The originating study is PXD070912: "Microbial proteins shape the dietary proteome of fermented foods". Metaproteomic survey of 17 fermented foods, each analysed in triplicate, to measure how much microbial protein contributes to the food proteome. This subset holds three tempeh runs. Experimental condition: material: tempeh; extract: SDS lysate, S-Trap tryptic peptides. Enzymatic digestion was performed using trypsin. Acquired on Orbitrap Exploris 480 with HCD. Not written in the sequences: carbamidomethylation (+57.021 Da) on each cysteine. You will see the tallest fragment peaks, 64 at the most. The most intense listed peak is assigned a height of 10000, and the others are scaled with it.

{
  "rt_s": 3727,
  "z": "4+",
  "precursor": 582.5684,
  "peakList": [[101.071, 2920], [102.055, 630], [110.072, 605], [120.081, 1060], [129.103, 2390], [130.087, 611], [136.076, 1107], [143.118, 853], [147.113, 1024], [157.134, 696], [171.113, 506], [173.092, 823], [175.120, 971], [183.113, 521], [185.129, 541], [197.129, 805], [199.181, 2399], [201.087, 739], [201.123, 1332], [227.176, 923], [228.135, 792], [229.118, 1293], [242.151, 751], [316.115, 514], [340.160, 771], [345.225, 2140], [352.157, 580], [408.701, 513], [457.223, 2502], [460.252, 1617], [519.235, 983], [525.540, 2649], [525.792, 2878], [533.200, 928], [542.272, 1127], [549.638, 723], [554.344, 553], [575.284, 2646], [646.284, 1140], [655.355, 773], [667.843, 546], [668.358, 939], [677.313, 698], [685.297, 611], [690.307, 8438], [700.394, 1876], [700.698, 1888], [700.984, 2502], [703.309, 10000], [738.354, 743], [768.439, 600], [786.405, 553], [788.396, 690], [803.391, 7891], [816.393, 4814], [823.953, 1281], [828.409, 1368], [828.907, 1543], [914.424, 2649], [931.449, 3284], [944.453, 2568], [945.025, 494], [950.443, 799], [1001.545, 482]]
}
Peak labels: 175.120 is y1+ +R | 542.272 is y4+ +HET | 655.355 is y5+ +L | 768.439 is y6+ +I | 823.953 is y15++ | 549.638 is y15+++ | 1001.545 is y18++ +NQI | 700.394 is y19+++ +P | 525.540 is y19++++ | 229.118 is b2+ +ID | 201.123 is a2+ | 101.071 is imm Q | 102.055 is imm E | 110.072 is imm H | 525.792 is y19++++ 13C
Best match: IDPNQIPRPTPGSSVILHETR
Match confidence: probable
Not ruled out: none in contention
Modifications: none
Calculated monoisotopic mass: 2326.2393 Da
Error: +2.2 ppm
Matched intensity: 19%
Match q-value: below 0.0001